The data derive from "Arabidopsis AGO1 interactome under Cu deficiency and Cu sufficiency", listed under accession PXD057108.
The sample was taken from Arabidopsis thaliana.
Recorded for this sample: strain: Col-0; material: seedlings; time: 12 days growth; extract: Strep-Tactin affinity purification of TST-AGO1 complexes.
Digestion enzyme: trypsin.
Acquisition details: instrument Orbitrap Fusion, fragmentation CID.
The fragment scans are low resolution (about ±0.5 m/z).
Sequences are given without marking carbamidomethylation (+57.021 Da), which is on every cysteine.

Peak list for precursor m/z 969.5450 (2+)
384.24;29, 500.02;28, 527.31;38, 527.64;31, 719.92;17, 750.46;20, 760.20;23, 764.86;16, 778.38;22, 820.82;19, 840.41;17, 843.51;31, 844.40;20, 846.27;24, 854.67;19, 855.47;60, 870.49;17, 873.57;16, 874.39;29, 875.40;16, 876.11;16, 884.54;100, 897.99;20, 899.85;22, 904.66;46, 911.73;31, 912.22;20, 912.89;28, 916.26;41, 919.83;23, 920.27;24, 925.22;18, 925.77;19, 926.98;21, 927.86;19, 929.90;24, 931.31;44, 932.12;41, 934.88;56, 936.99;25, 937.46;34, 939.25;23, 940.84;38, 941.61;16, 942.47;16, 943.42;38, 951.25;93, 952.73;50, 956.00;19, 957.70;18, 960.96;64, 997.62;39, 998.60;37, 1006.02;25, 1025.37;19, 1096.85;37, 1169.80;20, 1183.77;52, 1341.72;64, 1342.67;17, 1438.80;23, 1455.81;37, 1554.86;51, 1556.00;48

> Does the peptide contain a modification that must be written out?
No, there is none to report.

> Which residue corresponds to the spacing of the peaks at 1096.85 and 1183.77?
That is a gap of 86.92, so it matches serine (S) (residue mass 87.03).

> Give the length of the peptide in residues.
Number of residues: 20.

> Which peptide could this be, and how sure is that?
GINVVNGTSVNNGGKPLGIK
Confidence: secure

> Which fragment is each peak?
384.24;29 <b4>, 500.02;28 <?>, 527.31;38 <y5>, 527.64;31 <?>, 719.92;17 <?>, 750.46;20 <?>, 760.20;23 <?>, 764.86;16 <?>, 778.38;22 <?>, 820.82;19 <?>, 840.41;17 <?>, 843.51;31 <?>, 844.40;20 <?>, 846.27;24 <?>, 854.67;19 <?>, 855.47;60 <?>, 870.49;17 <?>, 873.57;16 <?>, 874.39;29 <?>, 875.40;16 <?>, 876.11;16 <?>, 884.54;100 <y18++>, 897.99;20 <?>, 899.85;22 <?>, 904.66;46 <?>, 911.73;31 <?>, 912.22;20 <?>, 912.89;28 <?>, 916.26;41 <?>, 919.83;23 <?>, 920.27;24 <?>, 925.22;18 <?>, 925.77;19 <?>, 926.98;21 <?>, 927.86;19 <?>, 929.90;24 <?>, 931.31;44 <?>, 932.12;41 <?>, 934.88;56 <?>, 936.99;25 <?>, 937.46;34 <?>, 939.25;23 <?>, 940.84;38 <?>, 941.61;16 <?>, 942.47;16 <?>, 943.42;38 <?>, 951.25;93 <?>, 952.73;50 <?>, 956.00;19 <?>, 957.70;18 <?>, 960.96;64 <precursor-H2O++>, 997.62;39 <y10>, 998.60;37 <?>, 1006.02;25 <?>, 1025.37;19 <?>, 1096.85;37 <y11>, 1169.80;20 <b12>, 1183.77;52 <y12>, 1341.72;64 <y14>, 1342.67;17 <y14 13C>, 1438.80;23 <y15-NH3>, 1455.81;37 <y15>, 1554.86;51 <y16>, 1556.00;48 <y16 13C>

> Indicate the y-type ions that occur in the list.
y5, y10, y11, y12, y14, y15, y16 and y18.

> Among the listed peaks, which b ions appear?
b4 and b12.

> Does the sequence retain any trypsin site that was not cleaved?
It has none.